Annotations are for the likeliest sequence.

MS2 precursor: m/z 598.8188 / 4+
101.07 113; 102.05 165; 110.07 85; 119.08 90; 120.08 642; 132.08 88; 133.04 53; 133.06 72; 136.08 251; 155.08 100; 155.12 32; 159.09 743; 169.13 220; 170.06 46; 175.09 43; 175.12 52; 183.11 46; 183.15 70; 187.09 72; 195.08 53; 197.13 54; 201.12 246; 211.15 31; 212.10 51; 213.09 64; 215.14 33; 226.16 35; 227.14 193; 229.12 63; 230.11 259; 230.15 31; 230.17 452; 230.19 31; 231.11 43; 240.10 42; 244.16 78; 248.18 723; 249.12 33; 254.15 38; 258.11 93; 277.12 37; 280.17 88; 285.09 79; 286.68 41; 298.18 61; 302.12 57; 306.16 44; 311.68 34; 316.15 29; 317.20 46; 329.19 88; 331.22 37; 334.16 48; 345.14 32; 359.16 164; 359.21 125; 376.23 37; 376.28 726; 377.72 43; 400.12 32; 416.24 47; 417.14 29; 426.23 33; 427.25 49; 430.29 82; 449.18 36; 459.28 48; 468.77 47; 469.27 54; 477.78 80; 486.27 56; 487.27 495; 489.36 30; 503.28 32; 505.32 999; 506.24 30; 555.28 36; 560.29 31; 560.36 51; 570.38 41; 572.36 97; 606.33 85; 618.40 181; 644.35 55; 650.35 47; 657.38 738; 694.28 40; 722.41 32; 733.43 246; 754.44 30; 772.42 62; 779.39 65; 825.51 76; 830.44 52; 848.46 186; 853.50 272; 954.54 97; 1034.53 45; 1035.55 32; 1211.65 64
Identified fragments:
- 376.28: y1 +K(+229.16)
- 505.32: y2 +E
- 618.40: y3 +L
- 733.43: y4 +N(+0.98)
- 848.46: y5 +D
- 1034.53: y6 +W
- 359.21: b1 +(+229.16)-E
- 487.27: b2 +Q
- 657.38: b4 +IG
- 754.44: b5 +P
- 853.50: b6 +V
- 954.54: b7 +T
- 1211.65: b9 +QE
- 244.16: y2-H2O^2
- 830.44: y5-H2O
- 331.22: a1
- 459.28: a2
- 572.36: a3
- 825.51: a6
- 155.08: int GP
- 169.13: int PV-CO
- 183.11: int VT-H2O
- 197.13: int PV
- 201.12: int VT
- 212.10: int TQ-H2O
- 229.12: int N(+0.98)L
- 230.11: int TQ
- 240.10: int QE-H2O
- 249.12: int EF-CO
- 254.15: int GPV
- 258.11: int QE
- 277.12: int EF
- 280.17: int PVT-H2O
- 298.18: int PVT
- 302.12: int WD
- 306.16: int FW-CO
- 334.16: int FW
- 359.16: int TQE
- 426.23: int PVTQ
- 449.18: int FWD
- 555.28: int PVTQE
- 101.07: imm. Q
- 102.05: imm. E
- 120.08: imm. F
- 159.09: imm. W
- 230.17: intact tag
Rank 1: (+229.16)-EQIGPVTQEFWDN(+0.98)LEK(+229.16)
Estimated probability: 50%
Other possibilities: (+229.16)-EQLGPVTQEFWDN(+0.98)LEK(+229.16) - 50%
These differ only by I and L, which have the same mass.

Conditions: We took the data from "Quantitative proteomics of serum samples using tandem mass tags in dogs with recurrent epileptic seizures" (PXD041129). Sample: Canis lupus. The sample was digested using trypsin. Spectra from Q Exactive.